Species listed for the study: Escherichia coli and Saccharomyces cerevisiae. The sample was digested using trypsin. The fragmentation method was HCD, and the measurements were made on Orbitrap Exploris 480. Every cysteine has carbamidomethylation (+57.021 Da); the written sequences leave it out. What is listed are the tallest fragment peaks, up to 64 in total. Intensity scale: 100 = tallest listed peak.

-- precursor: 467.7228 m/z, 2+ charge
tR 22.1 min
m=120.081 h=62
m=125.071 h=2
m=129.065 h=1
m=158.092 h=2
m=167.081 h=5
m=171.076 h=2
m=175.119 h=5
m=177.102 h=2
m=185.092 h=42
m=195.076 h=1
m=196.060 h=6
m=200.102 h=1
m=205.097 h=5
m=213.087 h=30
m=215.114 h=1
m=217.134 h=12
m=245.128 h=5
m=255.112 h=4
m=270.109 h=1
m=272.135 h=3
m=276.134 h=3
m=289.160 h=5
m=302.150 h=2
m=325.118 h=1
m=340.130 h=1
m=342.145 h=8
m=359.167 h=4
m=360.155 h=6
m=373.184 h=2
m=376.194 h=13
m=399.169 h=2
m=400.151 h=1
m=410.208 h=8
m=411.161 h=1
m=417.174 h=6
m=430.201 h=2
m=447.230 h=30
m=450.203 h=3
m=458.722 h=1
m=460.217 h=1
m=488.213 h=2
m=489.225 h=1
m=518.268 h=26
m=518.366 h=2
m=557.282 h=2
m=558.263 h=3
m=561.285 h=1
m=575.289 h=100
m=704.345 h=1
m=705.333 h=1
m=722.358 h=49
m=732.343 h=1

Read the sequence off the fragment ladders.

For precursor m/z 467.7228 and charge 2+: neutral mass 933.431 Da.

y series, read from the C-terminus, starting from water plus a proton (19.018):
y1 175.119: +156.101 = R
y? 289.160: +114.041 = a mass that would fit N, or G + G
y? 376.194: +87.034 = S
y? 447.230: +71.036 = A
y? 518.268: +71.038 = A
y? 575.289: +57.021 = G
y? 722.358: +147.069 = F
Subtract the last y ion from the whole peptide (MH+): 212.08 = possibly D + P

b series, N-terminal residue first, counted from a proton (1.007):
b2 213.087: +212.080 = possibly D + P
b3 360.155: +147.068 = F
b4 417.174: +57.019 = G
b5 488.213: +71.039 = A

The steps fix {212.080}FGAAS{114.041}R, where a mass stands for residues that they leave open.

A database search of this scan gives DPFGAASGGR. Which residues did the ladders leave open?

Gap 212.080 -> DP (212.080)
Gap 114.041 -> GG (114.043)
Total: 933.430 Da calculated, 933.431 Da from the precursor.

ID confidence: 0.99
Explained peaks:
120.08 → immonium F
129.07 → int GA
158.09 → y1-17
175.12 → y1
177.10 → int FG-28
185.09 → a2
195.08 → b2-18
200.10 → int GAA
205.10 → int FG
213.09 → b2
215.11 → y2-17
217.13 → int PF-28
245.13 → int PF
272.14 → y3-17
276.13 → int FGA
289.16 → y3
302.15 → int PFG
342.15 → b3-18
359.17 → y4-17
360.16 → b3
373.18 → int PFGA
376.19 → y4
399.17 → b4-18
410.21 → y9^2
417.17 → b4
430.20 → y5-17
447.23 → y5
460.22 → a5
488.21 → b5
518.27 → y6
557.28 → y7-18
558.26 → y7-17
575.29 → y7
704.35 → y8-18
705.33 → y8-17
722.36 → y8